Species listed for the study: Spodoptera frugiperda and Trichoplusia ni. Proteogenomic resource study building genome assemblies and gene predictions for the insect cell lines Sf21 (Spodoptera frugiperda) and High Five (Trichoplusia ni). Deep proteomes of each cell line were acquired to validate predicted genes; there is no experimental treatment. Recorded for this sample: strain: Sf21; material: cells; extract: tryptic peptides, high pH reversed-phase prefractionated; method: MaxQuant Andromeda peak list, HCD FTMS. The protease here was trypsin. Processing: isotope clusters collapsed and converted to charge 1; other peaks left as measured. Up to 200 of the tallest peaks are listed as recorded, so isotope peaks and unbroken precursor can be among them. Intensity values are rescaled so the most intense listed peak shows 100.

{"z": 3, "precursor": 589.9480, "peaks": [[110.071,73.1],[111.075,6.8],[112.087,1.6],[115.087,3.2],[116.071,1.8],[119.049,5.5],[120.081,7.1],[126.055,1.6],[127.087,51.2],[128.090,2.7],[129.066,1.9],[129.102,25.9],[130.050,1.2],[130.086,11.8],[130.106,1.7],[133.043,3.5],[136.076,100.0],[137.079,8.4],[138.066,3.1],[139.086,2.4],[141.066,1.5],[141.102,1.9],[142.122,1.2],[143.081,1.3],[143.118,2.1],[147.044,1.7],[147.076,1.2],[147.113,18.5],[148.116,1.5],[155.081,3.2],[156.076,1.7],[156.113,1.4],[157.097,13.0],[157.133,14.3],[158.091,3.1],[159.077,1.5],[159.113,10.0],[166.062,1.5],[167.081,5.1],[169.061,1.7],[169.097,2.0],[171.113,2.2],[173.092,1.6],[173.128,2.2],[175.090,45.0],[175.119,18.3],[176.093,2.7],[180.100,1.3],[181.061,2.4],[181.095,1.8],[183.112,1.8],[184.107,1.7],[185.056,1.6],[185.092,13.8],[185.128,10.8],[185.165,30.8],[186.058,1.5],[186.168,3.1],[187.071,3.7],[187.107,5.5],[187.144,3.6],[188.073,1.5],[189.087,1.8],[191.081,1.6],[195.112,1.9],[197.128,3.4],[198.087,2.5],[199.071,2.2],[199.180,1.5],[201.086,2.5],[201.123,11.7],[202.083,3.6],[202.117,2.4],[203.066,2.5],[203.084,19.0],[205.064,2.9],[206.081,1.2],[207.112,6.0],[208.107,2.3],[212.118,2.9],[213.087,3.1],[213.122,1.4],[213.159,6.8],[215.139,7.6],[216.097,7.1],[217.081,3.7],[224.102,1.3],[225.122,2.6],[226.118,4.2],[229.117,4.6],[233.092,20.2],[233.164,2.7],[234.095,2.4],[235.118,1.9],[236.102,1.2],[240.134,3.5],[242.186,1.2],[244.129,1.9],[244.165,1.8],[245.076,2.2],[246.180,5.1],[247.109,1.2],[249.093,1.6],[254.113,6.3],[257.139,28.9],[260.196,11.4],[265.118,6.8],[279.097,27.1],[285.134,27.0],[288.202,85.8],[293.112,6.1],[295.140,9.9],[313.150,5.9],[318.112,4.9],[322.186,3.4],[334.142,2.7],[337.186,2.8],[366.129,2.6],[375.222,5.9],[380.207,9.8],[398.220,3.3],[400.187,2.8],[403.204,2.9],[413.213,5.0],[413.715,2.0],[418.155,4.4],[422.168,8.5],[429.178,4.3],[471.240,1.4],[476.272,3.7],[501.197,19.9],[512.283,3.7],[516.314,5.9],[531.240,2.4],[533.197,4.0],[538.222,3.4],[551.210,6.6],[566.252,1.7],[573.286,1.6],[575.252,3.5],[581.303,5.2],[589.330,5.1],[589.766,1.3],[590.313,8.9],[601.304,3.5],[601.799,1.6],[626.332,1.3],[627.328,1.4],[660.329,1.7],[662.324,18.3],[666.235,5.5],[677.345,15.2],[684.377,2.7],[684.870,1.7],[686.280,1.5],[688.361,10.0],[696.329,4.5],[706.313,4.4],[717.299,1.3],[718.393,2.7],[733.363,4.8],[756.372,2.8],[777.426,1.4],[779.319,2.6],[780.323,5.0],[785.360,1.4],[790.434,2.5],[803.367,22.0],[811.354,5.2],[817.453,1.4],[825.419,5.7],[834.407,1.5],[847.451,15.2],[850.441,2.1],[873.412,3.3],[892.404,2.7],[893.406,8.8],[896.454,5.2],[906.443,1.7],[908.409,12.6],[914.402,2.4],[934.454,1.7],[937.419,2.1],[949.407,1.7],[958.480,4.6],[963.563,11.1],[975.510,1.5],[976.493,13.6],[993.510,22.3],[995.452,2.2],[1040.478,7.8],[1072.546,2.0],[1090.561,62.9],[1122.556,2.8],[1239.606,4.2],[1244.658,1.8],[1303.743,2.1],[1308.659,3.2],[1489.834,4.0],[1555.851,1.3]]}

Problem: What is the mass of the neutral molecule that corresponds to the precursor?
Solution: 1766.822 Da, which is the difference m/z − 1.00728 multiplied by 3.

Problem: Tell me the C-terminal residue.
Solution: Arginine (R).

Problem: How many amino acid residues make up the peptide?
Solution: Its length is 16 residues.

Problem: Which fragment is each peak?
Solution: 175.119 = y1, 288.202 = y2, 202.117 = y3++, 516.314 = y4, 688.361 = y6, 825.419 = y7, 413.213 = y7++, 896.454 = y8, 993.510 = y9, 1090.561 = y10, 279.097 = b2, 366.129 = b3, 158.091 = y1-NH3, 1072.546 = y10-H2O, 601.304 = y11-NH3++, 295.140 = internal-PSQ-H2O, 313.150 = internal-PSQ, 575.252 = internal-PPAHGD, 110.071 = immonium H, 112.087 = immonium R-NH3, 136.076 = immonium Y, 111.075 = immonium H isotope, 137.079 = immonium Y isotope, 413.715 = y7++ isotope

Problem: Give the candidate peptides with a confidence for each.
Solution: YDSPSQPPAHGDIDLR - 0.99

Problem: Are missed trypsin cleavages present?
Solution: No.

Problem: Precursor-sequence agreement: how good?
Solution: By calculation the m/z is 589.9481, which means an error of -0.1 ppm.

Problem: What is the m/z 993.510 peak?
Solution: m/z 993.510, ion y9, the last 9 residues (PAHGDIDLR), charge 1+.